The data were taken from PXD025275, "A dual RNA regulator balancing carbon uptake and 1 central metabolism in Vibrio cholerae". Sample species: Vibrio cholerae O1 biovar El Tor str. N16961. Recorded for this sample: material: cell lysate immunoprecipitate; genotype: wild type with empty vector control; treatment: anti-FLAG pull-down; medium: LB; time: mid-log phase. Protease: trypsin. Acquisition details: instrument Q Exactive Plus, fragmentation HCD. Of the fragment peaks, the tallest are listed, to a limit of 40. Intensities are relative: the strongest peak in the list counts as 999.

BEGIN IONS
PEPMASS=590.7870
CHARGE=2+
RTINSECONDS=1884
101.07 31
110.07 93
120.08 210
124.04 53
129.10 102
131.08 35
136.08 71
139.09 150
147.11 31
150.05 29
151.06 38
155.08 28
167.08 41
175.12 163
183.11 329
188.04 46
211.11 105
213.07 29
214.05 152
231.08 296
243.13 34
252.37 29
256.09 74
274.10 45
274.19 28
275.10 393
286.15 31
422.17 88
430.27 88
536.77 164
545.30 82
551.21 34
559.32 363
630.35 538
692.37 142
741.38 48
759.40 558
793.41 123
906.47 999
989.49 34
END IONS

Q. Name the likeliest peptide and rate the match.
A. (+26.02)-TM(+15.99)FEAGEVVR 85% or other 15%

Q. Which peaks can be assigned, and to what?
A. 120.08 [immonium F], 175.12 [y1], 211.11 [b2-CH4SO], 274.19 [y2], 275.10 [b2], 422.17 [b3], 551.21 [b4], 559.32 [y5], 630.35 [y6], 741.38 [y7-H2O], 759.40 [y7], 906.47 [y8]

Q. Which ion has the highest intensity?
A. The m/z 906.47 peak is y8, meaning the last 8 residues (FEAGEVVR), charge 1+.

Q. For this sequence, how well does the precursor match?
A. Error 0.0 ppm vs. calculated m/z 590.7870.

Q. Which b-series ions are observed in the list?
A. b2, b3 and b4.